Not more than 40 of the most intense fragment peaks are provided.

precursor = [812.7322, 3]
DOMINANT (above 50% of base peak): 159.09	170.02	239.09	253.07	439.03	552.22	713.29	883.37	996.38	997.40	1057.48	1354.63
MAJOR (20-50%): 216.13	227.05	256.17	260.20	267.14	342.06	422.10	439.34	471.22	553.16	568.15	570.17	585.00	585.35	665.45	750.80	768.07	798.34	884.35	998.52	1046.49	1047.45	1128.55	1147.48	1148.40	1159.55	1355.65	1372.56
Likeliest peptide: WPPEDEISKPEAPEDIDLDLK
Reliability: 0.60
Close rivals: anything else 0.40
Labelled peaks: y12 at 1354.63 | Imm-W at 159.09 | y9 at 1057.48 | y2 at 260.20 | y12 iso1 at 1355.65 | a2 at 256.17 | y10 at 1128.55 | b2-17 at 267.14 | y20^3 at 750.80

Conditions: The digest was prepared with trypsin. MS/MS fragmentation: HCD. Fragment masses are of low resolution, good to about 0.5 m/z.